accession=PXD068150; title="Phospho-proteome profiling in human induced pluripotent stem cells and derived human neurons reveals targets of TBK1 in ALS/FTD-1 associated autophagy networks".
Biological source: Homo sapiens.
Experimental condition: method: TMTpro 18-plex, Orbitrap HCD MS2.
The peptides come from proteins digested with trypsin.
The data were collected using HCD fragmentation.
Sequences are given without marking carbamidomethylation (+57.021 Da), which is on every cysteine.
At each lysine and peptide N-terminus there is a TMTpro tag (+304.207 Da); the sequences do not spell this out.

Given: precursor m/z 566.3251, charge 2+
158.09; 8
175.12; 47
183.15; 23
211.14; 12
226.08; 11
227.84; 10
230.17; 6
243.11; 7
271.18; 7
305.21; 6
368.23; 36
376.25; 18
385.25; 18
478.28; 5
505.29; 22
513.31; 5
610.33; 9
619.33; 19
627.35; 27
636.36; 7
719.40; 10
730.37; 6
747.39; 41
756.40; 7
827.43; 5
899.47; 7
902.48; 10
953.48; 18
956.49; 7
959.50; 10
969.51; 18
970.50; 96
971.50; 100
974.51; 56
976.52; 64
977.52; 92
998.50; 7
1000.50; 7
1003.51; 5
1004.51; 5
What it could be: {"AENQPIR": "99%"}
Error: -1.1 ppm | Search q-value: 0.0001 | Protein's organism: Homo sapiens | Neutral mass: 1130.636 Da | Residues whose order the peaks leave open: P5-I6
Matched peaks: y1-NH3 at 158.09, y1 at 175.12, y2-NH3 at 271.18, whole tag at 305.21, y3-NH3 at 368.23, b1 at 376.25, y3 at 385.25, b2 at 505.29, y4 at 513.31, y5-NH3 at 610.33, b3 at 619.33, y5 at 627.35, a4 at 719.40, b4-NH3 at 730.37, b4 at 747.39, y6 at 756.40